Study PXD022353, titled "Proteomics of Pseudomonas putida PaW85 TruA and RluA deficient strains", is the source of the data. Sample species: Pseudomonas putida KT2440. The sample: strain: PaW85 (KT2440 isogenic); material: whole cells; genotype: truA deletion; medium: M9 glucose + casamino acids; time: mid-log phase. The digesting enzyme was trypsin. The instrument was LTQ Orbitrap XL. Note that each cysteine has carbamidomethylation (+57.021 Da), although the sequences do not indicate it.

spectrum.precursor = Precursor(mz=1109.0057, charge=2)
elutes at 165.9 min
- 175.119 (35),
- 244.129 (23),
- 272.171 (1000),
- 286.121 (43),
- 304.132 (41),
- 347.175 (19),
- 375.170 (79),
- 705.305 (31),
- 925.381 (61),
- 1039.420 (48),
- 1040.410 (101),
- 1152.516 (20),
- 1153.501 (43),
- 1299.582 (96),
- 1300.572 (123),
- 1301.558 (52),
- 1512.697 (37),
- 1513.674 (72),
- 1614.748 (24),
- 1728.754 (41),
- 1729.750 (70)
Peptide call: MTAALDTGGVFIN(deam)GYCASDPR
How sure: probable, 95%
PTMs: deamidation on N13; Elemental formula: C94H145N25O33S2; Matched intensity: 86%; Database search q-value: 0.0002; Protein's organism: Pseudomonas putida
Marked peaks:
272.171 → y2
1300.572 → y11
1040.410 → y9
375.170 → b4
1513.674 → y14
1729.750 → y16
925.381 → y8
1153.501 → y10
286.121 → b3-H2O
304.132 → b3
1512.697 → b15
175.119 → y1
705.305 → y6
244.129 → int. TAA
347.175 → a4